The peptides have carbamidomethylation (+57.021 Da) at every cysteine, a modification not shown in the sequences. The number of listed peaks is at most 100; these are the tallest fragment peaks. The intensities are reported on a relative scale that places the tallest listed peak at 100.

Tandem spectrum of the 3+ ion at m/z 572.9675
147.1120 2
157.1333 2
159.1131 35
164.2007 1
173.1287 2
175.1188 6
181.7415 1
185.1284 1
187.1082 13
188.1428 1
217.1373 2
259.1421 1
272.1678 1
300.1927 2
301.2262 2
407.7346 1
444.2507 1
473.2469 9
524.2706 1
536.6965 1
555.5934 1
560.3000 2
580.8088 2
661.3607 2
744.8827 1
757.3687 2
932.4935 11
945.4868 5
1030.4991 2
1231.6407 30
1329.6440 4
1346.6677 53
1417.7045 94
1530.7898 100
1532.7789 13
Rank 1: SVIADAIDRDNTAVTR (0.99)
Modifications: none
Monoisotopic mass: 1715.8802 Da
Precursor error: +0.3 ppm
Share of listed intensity explained: 88%
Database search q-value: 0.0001
Observed mass: 1715.881 Da
Peak assignments: 157.1333: int(IA-CO), 159.1131: a2, 175.1188: y1, 185.1284: int(IA), 187.1082: b2, 259.1421: y2-NH3, 300.1927: b3, 580.8088: y10(2+), 661.3607: y6, 932.4935: y8, 1030.4991: y9-NH3, 1231.6407: y11, 1329.6440: y12-NH3, 1346.6677: y12, 1417.7045: y13, 1530.7898: y14

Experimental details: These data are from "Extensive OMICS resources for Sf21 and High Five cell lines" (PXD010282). Organisms in this study: Spodoptera frugiperda and Trichoplusia ni. Recorded for this sample: strain: High Five; material: cells; extract: tryptic peptides, high pH reversed-phase prefractionated; method: MaxQuant Andromeda peak list, HCD FTMS. Digestion was done with trypsin. Charge deconvolution was applied to those fragments whose charge was readable.